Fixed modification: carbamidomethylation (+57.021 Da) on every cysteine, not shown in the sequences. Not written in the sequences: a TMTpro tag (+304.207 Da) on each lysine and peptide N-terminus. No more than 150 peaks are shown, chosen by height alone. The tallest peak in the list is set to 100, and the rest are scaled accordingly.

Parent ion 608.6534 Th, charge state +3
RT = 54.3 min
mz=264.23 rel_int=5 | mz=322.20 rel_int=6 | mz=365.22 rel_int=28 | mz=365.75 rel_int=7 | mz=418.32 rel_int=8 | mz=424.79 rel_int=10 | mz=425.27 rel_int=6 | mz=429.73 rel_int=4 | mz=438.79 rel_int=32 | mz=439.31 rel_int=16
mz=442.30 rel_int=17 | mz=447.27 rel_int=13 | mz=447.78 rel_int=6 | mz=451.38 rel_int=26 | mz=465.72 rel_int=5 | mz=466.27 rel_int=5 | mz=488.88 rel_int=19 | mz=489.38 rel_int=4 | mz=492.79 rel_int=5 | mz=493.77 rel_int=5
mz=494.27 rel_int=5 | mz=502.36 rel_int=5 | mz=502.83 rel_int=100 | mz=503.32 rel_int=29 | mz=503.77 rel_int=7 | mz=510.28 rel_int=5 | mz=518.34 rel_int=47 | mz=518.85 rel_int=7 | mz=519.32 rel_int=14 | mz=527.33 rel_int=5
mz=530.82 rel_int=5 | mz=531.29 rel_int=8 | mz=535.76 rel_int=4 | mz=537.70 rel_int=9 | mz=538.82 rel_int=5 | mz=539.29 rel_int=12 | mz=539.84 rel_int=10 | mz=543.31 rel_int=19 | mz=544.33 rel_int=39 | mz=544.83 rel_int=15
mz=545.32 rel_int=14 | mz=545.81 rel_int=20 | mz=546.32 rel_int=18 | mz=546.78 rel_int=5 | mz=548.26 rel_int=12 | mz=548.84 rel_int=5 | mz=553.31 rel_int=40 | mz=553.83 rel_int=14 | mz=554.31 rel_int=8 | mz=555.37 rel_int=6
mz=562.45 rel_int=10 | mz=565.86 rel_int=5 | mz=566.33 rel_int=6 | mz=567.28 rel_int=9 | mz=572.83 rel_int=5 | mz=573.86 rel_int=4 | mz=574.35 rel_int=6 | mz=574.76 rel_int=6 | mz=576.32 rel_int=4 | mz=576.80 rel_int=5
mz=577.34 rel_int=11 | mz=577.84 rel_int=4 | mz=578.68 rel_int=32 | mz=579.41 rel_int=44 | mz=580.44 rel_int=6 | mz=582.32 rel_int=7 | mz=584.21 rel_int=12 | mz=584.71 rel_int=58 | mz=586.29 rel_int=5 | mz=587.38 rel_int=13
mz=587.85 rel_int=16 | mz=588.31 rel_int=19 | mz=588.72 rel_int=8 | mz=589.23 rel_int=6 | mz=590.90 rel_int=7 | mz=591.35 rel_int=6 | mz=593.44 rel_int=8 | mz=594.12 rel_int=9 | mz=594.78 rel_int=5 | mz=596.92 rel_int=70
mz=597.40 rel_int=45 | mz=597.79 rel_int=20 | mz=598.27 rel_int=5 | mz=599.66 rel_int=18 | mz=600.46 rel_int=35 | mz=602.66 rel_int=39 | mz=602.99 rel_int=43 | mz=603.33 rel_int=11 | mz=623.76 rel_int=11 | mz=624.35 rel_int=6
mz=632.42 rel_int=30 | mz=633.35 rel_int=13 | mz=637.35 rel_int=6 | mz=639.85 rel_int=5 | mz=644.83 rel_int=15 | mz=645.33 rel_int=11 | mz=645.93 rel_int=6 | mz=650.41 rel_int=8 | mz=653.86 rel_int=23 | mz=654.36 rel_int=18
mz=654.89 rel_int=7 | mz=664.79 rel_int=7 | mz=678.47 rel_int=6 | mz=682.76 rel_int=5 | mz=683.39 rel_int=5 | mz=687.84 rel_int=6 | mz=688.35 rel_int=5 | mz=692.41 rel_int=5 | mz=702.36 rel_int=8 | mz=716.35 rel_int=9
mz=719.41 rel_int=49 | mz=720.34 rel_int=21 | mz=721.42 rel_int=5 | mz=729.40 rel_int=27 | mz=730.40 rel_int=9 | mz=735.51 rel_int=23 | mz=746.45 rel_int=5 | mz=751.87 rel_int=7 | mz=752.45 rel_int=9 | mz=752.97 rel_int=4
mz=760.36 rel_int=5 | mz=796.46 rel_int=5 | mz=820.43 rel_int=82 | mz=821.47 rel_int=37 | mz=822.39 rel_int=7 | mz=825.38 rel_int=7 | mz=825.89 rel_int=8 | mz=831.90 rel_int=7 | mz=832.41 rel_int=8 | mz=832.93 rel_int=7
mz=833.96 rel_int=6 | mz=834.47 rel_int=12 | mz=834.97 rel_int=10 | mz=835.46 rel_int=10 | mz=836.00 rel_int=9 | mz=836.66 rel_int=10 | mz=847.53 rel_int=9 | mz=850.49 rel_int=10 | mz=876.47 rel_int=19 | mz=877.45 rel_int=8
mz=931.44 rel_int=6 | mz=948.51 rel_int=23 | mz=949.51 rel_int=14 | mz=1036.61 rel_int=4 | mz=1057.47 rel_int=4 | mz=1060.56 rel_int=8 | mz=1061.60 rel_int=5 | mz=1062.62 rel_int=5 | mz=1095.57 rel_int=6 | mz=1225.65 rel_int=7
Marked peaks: 322.20 = y2 +FR, 518.34 = y4 +PV, 632.42 = y5 +N, 719.41 = y6 +S, 820.43 = y7 +T, 948.51 = y8 +Q, 1095.57 = y9 +F, 548.26 = y9++, 442.30 = b1 +H, 543.31 = b2 +T, 600.46 = b3 +G, 729.40 = b4 +E, 365.22 = b4++, 876.47 = b5 +F, 438.79 = b5++, 502.83 = b6++ +Q, 553.31 = b7++ +T, 596.92 = b8++ +S, 653.86 = b9++ +N, 751.87 = b11++ +PV, 582.32 = b3-H2O, 544.33 = b7-H2O++, 587.85 = b8-H2O++, 644.83 = b9-H2O++, 702.36 = b10++ or y6-NH3, 602.99 = parent-H2O+++, 633.35 = y5 isotope, 720.34 = y6 isotope, 730.40 = b4 isotope, 821.47 = y7 isotope, 877.45 = b5 isotope, 949.51 = y8 isotope
Proposed sequence: HTGEFQTSNPVFR
Confidence: almost certain
Molecular formula: C75[13C]7H123N21[15N]2O24 | Error: +5.3 ppm | Bond coverage: 10 of 12 | Observed mass: 1822.938 Da | Cleavage: one end was not made by the enzyme | Order not fixed by the main ion series: P10-V11, F12-R13

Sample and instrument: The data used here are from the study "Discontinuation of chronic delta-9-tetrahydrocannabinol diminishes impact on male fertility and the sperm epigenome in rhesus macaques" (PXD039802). Biological source: Macaca mulatta. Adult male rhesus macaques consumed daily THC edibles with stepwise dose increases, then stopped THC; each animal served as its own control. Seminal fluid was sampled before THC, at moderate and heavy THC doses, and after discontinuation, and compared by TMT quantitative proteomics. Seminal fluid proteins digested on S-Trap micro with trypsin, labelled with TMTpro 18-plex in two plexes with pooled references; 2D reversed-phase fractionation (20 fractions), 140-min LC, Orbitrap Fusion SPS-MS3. Recorded for this sample: run type: fraction series; material: seminal fluid; mixed conditions: pre-THC, moderate THC, heavy THC and post-discontinuation samples plus pooled reference. Proteolytic enzyme: trypsin. The experiment used Orbitrap Fusion as its mass spectrometer. Fragments were measured at unit resolution, so match them within 0.5 m/z.